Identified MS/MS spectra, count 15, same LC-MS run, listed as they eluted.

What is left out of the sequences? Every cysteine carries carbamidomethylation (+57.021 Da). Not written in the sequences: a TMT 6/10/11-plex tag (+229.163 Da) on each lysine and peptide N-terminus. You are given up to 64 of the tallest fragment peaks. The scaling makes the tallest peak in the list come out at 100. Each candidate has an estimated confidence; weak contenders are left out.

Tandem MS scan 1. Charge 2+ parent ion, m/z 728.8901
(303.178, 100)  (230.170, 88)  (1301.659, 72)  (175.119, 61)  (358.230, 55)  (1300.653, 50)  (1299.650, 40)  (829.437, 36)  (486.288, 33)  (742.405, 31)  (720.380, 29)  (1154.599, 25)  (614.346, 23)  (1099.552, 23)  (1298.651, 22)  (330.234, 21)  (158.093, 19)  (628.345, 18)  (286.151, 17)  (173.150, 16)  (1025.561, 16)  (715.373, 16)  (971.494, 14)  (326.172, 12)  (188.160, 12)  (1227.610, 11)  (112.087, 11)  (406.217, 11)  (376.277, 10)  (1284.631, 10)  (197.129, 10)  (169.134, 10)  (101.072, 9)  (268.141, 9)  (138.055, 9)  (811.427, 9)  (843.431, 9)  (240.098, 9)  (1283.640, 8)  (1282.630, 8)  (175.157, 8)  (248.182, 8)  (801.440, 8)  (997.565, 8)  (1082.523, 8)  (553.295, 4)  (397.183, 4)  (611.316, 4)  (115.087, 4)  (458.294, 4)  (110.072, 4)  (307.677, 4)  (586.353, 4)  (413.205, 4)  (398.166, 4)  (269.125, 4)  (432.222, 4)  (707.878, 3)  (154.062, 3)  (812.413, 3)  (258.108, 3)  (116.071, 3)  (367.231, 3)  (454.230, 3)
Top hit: QQQQSPVEQR
How sure: 0.99
Competing matches: none close
Ions assigned:
175.119 y1
303.178 y2
432.222 y3
628.345 y5
715.373 y6
843.431 y7
971.494 y8
1099.552 y9
358.230 b1
486.288 b2
614.346 b3
742.405 b4
829.437 b5
1025.561 b7
1154.599 b8
158.093 y1-17
286.151 y2-17
611.316 y5-17
1082.523 y9-17
811.427 b5-18
812.413 b5-17
330.234 a1
458.294 a2
586.353 a3
801.440 a5
997.565 a7
720.380 precursor-17(2+)
169.134 int(PV-28)
197.129 int(PV)
240.098 int(EQ-18)
258.108 int(EQ)
326.172 int(PVE)
413.205 int(SPVE)
454.230 int(PVEQ)
101.072 immonium Q
112.087 immonium R-17
230.170 tag ion

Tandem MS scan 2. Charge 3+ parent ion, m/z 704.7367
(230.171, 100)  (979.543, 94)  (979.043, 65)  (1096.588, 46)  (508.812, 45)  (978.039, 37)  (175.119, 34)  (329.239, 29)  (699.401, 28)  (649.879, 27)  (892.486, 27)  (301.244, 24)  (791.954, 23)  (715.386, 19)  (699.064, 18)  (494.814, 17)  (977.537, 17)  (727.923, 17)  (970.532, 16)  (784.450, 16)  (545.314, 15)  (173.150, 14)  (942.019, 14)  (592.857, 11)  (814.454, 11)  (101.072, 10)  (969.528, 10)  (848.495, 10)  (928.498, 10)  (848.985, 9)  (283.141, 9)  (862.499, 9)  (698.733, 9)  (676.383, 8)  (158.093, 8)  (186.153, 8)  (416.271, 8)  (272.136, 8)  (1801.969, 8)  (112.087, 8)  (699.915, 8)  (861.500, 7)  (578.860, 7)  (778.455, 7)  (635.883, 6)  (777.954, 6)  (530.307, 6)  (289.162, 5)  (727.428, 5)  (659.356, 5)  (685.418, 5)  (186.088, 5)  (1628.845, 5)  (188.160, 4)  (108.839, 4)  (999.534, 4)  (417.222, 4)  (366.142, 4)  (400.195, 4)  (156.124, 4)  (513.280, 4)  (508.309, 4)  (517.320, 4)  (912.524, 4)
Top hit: VSEGGKPANVGQLQNR
How sure: 0.99
Competing matches: none close
Ions assigned:
175.119 y1
289.162 y2
417.222 y3
530.307 y4
715.386 y6
814.454 y7
928.498 y8
999.534 y9
1096.588 y10
727.428 y11(2+)
784.450 y13(2+)
892.486 y15(2+)
329.239 b1
416.271 b2
545.314 b3
659.356 b5
508.812 b6(2+)
592.857 b8(2+)
649.879 b9(2+)
727.923 b11(2+)
791.954 b12(2+)
848.495 b13(2+)
912.524 b14(2+)
158.093 y1-17
272.136 y2-17
400.195 y3-17
513.280 y4-17
301.244 a1
517.320 a3
698.733 precursor-18(3+)
699.064 precursor-17(3+)
186.088 int(AN)
283.141 int(PAN)
101.072 immonium Q
112.087 immonium R-17
230.171 tag ion
699.401 precursor-17(3+)+i

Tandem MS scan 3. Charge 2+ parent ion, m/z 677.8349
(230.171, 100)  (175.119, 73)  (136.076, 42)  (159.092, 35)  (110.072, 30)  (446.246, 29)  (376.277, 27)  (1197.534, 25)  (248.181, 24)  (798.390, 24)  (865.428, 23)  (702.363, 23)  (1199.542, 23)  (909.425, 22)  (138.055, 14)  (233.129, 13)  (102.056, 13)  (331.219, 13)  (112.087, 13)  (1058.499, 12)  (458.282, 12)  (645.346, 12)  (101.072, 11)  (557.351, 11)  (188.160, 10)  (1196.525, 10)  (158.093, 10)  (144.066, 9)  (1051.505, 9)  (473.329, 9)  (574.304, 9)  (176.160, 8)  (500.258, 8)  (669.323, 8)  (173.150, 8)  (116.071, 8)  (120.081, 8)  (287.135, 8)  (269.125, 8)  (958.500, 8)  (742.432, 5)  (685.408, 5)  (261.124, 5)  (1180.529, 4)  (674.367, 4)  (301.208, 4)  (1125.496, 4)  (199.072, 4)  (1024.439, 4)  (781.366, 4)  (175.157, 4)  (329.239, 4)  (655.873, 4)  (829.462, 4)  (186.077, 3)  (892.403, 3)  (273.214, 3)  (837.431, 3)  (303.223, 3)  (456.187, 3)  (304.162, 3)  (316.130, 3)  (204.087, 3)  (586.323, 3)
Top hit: TDQQYWER
How sure: 0.99
Competing matches: none close
Ions assigned:
175.119 y1
304.162 y2
781.366 y5
909.425 y6
331.219 b1
446.246 b2
574.304 b3
702.363 b4
865.428 b5
1051.505 b6
158.093 y1-17
287.135 y2-17
892.403 y6-17
303.223 a1
674.367 a4
837.431 a5
669.323 precursor-17(2+)
101.072 immonium Q
102.056 immonium E
112.087 immonium R-17
136.076 immonium Y
159.092 immonium W
230.171 tag ion

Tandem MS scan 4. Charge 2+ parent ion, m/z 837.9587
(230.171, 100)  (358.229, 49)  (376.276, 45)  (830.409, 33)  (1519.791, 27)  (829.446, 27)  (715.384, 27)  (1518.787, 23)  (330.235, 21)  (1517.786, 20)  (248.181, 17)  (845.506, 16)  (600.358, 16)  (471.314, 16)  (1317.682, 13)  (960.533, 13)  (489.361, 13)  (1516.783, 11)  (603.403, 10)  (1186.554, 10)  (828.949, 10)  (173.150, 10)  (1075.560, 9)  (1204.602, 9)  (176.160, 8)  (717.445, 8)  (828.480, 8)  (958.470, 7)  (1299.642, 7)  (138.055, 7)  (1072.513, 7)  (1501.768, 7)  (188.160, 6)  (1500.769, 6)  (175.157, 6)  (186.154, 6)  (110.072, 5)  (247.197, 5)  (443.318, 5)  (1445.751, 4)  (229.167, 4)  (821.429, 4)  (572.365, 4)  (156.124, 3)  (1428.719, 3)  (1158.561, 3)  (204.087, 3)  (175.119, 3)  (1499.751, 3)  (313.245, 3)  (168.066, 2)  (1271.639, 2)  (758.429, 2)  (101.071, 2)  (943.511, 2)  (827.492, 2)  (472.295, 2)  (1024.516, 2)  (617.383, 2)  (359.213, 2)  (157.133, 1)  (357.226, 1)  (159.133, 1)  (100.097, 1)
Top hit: QLEDDQNNLK
How sure: 0.99
Competing matches: none close
Ions assigned:
376.276 y1
489.361 y2
603.403 y3
717.445 y4
845.506 y5
960.533 y6
1075.560 y7
1204.602 y8
1317.682 y9
358.229 b1
471.314 b2
600.358 b3
715.384 b4
830.409 b5
958.470 b6
1072.513 b7
1186.554 b8
1299.642 b9
828.480 y5-17
943.511 y6-17
330.235 a1
443.318 a2
572.365 a3
1158.561 a8
1271.639 a9
828.949 precursor-18(2+)
829.446 precursor-17(2+)
101.071 immonium Q
230.171 tag ion

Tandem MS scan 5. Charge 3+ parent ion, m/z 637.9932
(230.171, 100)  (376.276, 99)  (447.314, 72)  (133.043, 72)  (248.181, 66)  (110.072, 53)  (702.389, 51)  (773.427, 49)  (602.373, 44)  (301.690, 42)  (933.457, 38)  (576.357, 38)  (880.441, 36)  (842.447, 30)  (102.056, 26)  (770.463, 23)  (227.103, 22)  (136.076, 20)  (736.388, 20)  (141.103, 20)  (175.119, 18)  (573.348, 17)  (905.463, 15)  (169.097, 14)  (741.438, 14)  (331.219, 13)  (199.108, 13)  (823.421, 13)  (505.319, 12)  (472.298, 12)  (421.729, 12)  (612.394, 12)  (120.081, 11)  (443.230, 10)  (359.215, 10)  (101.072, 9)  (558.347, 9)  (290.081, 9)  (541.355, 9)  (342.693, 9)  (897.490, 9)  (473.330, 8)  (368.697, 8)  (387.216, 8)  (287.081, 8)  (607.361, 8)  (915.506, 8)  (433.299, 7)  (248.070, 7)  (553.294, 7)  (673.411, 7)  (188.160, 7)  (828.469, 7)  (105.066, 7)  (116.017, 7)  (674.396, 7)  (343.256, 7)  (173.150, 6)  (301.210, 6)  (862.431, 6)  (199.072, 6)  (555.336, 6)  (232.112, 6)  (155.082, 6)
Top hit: EITEACVGSCEAK
How sure: 0.99
Competing matches: none close
Ions assigned:
376.276 y1
447.314 y2
576.357 y3
736.388 y4
368.697 y4(2+)
823.421 y5
880.441 y6
359.215 b1
472.298 b2
573.348 b3
702.389 b4
773.427 b5
933.457 b6
558.347 y3-18
862.431 y6-18
555.336 b3-18
331.219 a1
674.396 a4
905.463 a6
102.056 immonium E
133.043 immonium C(cam)
230.171 tag ion

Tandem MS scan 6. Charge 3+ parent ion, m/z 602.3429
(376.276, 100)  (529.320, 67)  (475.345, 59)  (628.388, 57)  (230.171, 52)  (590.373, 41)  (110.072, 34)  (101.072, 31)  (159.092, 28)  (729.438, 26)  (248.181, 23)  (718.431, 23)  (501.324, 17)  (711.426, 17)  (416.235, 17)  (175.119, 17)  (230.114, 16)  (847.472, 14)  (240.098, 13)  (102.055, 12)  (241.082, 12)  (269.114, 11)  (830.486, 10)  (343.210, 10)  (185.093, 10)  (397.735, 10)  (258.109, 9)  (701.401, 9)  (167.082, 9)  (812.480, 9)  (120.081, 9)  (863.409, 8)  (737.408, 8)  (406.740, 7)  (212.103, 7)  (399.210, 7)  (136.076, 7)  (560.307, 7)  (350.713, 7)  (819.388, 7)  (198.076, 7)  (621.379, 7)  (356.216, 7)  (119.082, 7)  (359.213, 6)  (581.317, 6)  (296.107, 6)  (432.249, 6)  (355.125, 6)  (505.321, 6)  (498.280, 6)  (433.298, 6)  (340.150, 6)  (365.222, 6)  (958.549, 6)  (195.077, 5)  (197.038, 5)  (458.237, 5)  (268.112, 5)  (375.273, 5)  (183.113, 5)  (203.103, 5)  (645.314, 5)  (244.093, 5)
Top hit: EGIVTTQEQDVK
How sure: 0.99
Competing matches: none close
Ions assigned:
376.276 y1
475.345 y2
590.373 y3
718.431 y4
847.472 y5
359.213 b1
416.235 b2
529.320 b3
628.388 b4
729.438 b5
830.486 b6
958.549 b7
701.401 y4-17
350.713 y4-18(2+)
711.426 b5-18
812.480 b6-18
501.324 a3
185.093 int(TT-18)
203.103 int(TT)
212.103 int(TQ-18)
230.114 int(TQ)
240.098 int(QE-18)
244.093 int(QD)
258.109 int(QE)
101.072 immonium Q
102.055 immonium E
230.171 tag ion

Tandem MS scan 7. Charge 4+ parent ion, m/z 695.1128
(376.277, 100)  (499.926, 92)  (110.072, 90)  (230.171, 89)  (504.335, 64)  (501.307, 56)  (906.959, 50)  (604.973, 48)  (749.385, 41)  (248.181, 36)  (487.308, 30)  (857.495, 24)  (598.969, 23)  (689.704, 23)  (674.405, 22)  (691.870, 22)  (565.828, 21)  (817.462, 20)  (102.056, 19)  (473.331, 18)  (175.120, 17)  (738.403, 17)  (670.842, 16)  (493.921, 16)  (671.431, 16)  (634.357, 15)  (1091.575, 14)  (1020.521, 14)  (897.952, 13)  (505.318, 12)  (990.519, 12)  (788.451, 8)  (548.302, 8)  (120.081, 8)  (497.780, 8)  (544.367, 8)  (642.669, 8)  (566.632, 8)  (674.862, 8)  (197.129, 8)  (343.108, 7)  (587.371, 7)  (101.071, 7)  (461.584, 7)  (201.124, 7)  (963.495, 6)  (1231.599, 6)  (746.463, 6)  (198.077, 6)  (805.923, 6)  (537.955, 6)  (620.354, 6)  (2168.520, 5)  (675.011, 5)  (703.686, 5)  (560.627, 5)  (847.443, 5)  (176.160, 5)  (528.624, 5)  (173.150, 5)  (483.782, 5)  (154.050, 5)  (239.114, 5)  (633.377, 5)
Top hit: EGLKDEHDDLSDLNSM(ox)QK
How sure: 0.99
Competing matches: none close
Ions assigned:
376.277 y1
504.335 y2
738.403 y4
501.307 b5(2+)
565.828 b6(2+)
634.357 b7(2+)
691.870 b8(2+)
461.584 b8(3+)
749.385 b9(2+)
499.926 b9(3+)
805.923 b10(2+)
566.632 b11(3+)
906.959 b12(2+)
604.973 b12(3+)
963.495 b13(2+)
642.669 b13(3+)
1020.521 b14(2+)
487.308 y2-17
587.371 y3-64
674.405 y4-64
788.451 y5-64
897.952 b12-18(2+)
201.124 int(LS)
101.071 immonium Q
102.056 immonium E
110.072 immonium H
230.171 tag ion

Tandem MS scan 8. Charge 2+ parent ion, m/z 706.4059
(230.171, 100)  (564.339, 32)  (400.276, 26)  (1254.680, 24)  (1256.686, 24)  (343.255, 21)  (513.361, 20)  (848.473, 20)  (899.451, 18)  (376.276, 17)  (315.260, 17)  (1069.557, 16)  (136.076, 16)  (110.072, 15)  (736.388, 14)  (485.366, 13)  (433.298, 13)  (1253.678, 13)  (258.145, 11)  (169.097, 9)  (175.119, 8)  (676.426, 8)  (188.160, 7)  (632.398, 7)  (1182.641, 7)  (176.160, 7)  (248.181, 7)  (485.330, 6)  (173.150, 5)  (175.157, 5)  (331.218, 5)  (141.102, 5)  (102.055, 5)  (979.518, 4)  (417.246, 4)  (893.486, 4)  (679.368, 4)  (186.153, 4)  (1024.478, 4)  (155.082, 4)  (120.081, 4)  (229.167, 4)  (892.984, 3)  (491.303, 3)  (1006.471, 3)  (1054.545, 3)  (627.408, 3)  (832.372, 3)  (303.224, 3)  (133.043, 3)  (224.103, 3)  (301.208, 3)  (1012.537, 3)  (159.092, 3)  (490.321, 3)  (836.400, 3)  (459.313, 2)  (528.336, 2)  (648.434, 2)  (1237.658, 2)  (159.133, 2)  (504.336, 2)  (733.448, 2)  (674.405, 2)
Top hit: LGIYGDMGK
How sure: 0.99
Competing matches: none close
Ions assigned:
376.276 y1
433.298 y2
564.339 y3
679.368 y4
736.388 y5
899.451 y6
1012.537 y7
1069.557 y8
343.255 b1
400.276 b2
513.361 b3
676.426 b4
733.448 b5
848.473 b6
979.518 b7
315.260 a1
485.366 a3
648.434 a4
136.076 immonium Y
230.171 tag ion

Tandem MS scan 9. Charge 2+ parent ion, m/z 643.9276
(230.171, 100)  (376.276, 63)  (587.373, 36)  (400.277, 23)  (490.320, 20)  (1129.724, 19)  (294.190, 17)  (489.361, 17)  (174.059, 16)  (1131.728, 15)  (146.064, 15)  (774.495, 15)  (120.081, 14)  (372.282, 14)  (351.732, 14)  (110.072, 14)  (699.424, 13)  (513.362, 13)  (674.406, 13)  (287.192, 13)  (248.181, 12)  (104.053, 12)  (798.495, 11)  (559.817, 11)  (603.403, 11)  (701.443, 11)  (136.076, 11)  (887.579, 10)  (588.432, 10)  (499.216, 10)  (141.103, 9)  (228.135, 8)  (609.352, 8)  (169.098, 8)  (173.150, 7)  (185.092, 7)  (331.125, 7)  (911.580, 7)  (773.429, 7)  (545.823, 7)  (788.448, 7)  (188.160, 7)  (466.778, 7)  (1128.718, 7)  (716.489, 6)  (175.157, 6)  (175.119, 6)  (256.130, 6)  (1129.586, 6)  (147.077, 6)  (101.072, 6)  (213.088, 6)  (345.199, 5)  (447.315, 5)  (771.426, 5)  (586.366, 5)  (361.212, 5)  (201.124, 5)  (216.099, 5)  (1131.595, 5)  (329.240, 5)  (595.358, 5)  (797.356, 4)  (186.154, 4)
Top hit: GIIGEVIK
How sure: 0.99
Competing matches: none close
Ions assigned:
376.276 y1
489.361 y2
588.432 y3
774.495 y5
887.579 y6
287.192 b1
400.277 b2
513.362 b3
699.424 b5
798.495 b6
911.580 b7
372.282 a2
230.171 tag ion

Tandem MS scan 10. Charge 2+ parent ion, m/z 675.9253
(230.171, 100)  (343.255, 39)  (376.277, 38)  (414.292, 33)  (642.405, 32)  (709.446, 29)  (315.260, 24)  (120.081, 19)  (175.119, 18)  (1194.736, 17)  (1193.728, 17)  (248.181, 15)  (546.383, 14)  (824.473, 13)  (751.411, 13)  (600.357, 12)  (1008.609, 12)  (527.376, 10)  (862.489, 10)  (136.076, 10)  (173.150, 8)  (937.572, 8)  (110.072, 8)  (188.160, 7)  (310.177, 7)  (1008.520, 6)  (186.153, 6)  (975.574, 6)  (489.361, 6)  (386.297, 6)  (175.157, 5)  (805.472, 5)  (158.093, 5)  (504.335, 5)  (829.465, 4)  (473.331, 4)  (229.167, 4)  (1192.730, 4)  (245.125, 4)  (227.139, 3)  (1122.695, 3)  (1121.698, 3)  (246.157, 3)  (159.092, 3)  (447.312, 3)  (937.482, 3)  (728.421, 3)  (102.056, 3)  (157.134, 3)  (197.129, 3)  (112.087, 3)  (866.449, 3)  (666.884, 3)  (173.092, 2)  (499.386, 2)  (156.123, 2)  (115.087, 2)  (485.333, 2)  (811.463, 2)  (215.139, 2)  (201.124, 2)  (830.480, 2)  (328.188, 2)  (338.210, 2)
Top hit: LAIDYGIK
How sure: 0.99
Competing matches: none close
Ions assigned:
376.277 y1
489.361 y2
546.383 y3
709.446 y4
824.473 y5
343.255 b1
414.292 b2
527.376 b3
642.405 b4
805.472 b5
862.489 b6
975.574 b7
315.260 a1
386.297 a2
499.386 a3
136.076 immonium Y
230.171 tag ion

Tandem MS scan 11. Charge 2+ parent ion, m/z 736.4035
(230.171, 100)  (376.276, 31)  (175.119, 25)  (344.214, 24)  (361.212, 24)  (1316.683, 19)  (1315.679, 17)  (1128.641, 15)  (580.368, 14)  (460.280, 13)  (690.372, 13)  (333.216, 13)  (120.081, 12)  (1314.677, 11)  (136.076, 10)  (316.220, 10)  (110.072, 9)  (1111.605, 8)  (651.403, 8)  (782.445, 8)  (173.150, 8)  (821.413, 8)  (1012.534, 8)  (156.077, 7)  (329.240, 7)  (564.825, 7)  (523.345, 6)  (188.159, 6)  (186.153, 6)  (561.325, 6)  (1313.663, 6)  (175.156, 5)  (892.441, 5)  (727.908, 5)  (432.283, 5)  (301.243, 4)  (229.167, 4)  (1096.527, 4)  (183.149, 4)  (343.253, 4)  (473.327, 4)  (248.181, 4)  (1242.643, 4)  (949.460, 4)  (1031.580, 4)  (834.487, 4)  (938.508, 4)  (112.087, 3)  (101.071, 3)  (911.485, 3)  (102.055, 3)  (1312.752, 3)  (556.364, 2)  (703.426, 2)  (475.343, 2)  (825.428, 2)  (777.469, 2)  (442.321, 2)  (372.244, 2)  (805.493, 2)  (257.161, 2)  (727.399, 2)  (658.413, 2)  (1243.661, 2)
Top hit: MVTEMAGFK
How sure: 0.90
Competing matches: none close
Ions assigned:
376.276 y1
523.345 y2
580.368 y3
651.403 y4
782.445 y5
911.485 y6
1012.534 y7
1111.605 y8
361.212 b1
460.280 b2
561.325 b3
690.372 b4
821.413 b5
892.441 b6
949.460 b7
1096.527 b8
333.216 a1
432.283 a2
727.399 precursor-18(2+)
102.055 immonium E
120.081 immonium F
230.171 tag ion

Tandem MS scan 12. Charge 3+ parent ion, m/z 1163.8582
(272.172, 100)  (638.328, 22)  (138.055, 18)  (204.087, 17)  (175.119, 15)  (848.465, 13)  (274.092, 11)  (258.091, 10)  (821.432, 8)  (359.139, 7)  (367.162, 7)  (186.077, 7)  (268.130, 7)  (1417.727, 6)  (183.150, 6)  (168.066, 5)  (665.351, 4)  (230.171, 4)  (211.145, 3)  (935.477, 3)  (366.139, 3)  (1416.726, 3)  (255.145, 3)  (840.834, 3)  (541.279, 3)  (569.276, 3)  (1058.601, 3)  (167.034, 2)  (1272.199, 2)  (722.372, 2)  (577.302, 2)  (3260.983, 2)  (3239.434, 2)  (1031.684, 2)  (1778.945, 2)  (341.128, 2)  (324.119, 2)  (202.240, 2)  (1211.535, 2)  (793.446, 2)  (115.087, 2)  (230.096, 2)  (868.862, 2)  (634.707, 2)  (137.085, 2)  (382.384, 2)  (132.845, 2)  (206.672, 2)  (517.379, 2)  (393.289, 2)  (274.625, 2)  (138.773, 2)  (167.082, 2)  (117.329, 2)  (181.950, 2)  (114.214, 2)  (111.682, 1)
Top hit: SFSNGVNCDESCEQTEPCTPIPLPPGDPR
How sure: 0.90
Competing matches: none close
Ions assigned:
175.119 y1
272.172 y2
541.279 y5
638.328 y6
848.465 y8
1058.601 y10
1416.726 y13
665.351 b4
722.372 b5
821.432 b6
935.477 b7
255.145 y2-17
793.446 a6
183.150 int(PI-28)
211.145 int(PI)
230.096 int(PC-28)
258.091 int(PC)
341.128 int(PCT-18)
359.139 int(PCT)
367.162 int(PPGD)
569.276 int(PCTPI)
577.302 int(PLPPGD)
230.171 tag ion

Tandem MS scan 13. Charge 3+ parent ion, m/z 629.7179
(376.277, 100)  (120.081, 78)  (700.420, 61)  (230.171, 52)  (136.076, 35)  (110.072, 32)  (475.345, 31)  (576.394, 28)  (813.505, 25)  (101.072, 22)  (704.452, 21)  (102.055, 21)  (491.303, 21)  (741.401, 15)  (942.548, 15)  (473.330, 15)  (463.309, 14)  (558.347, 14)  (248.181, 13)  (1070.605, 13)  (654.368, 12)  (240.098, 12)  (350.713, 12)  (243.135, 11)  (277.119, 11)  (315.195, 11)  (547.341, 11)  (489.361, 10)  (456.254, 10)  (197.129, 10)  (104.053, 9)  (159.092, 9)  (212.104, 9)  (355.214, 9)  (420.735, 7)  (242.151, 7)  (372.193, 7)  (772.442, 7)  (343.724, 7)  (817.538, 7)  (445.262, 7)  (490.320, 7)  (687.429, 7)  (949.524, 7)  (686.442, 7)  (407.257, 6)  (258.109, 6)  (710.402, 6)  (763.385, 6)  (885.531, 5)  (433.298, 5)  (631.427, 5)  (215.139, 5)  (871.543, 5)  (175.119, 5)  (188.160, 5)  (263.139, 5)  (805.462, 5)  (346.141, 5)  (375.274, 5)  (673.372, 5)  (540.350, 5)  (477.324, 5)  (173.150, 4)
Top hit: TNLAALEQIQTVK
How sure: 0.99
Competing matches: none close
Ions assigned:
376.277 y1
475.345 y2
576.394 y3
704.452 y4
817.538 y5
445.262 b2
558.347 b3
700.420 b5
813.505 b6
942.548 b7
1070.605 b8
686.442 y4-18
687.429 y4-17
343.724 y4-18(2+)
101.072 immonium Q
102.055 immonium E
230.171 tag ion

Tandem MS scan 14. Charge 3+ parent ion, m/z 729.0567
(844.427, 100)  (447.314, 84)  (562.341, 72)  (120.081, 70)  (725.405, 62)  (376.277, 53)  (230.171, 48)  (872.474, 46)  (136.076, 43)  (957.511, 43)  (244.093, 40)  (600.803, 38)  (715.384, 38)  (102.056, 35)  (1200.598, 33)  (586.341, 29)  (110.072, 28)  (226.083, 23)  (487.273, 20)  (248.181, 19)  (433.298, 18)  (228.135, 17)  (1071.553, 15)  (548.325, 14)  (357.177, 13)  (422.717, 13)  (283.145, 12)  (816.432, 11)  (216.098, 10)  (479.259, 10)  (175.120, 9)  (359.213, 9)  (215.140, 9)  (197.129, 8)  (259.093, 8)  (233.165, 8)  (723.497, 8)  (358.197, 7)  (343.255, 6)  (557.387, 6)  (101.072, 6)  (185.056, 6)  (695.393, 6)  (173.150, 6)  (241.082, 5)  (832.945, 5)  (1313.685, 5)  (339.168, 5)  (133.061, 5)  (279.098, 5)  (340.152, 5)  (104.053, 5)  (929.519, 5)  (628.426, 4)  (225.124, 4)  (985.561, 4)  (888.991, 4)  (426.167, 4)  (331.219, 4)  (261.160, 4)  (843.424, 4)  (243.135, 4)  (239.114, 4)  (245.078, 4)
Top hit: EQVEEINELFYDAK
How sure: 0.99
Competing matches: none close
Ions assigned:
376.277 y1
447.314 y2
562.341 y3
725.405 y4
872.474 y5
985.561 y6
359.213 b1
487.273 b2
586.341 b3
715.384 b4
844.427 b5
957.511 b6
1071.553 b7
1200.598 b8
1313.685 b9
331.219 a1
816.432 a5
929.519 a6
215.140 int(EI-28)
216.098 int(NE-28)
225.124 int(EI-18)
226.083 int(NE-18)
228.135 int(QV)
233.165 int(LF-28)
241.082 int(EE-18)
243.135 int(EI)
244.093 int(NE)
259.093 int(EE)
261.160 int(LF)
279.098 int(YD)
339.168 int(QVE-18)
357.177 int(QVE)
426.167 int(FYD)
101.072 immonium Q
102.056 immonium E
120.081 immonium F
136.076 immonium Y
230.171 tag ion

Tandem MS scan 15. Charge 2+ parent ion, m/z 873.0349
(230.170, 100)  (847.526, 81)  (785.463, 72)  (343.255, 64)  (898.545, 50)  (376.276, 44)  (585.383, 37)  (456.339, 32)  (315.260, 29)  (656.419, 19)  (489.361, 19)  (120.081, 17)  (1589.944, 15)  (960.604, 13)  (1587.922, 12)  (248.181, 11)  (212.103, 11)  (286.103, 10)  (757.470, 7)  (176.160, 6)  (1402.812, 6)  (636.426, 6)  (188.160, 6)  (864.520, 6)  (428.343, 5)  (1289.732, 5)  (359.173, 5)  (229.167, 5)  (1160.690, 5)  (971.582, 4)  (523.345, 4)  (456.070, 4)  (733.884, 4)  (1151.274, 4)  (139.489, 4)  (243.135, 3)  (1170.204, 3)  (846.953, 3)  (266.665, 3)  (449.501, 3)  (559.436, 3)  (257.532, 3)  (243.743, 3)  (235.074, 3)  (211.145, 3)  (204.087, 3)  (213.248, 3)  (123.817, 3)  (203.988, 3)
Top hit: LIEAELPNFLK
How sure: 0.99
Competing matches: none close
Ions assigned:
376.276 y1
489.361 y2
636.426 y3
847.526 y5
960.604 y6
1160.690 y8
1289.732 y9
1402.812 y10
343.255 b1
456.339 b2
585.383 b3
656.419 b4
785.463 b5
898.545 b6
315.260 a1
428.343 a2
757.470 a5
864.520 precursor-17(2+)
211.145 int(LP)
212.103 int(PN)
243.135 int(IE)
359.173 int(PNF)
120.081 immonium F
230.170 tag ion

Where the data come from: The sample originates from Oreochromis niloticus niloticus. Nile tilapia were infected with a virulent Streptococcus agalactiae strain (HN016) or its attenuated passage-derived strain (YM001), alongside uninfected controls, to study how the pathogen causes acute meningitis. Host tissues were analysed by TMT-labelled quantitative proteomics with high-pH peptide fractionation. The digesting enzyme was trypsin. How were the spectra acquired? On Q Exactive, using HCD.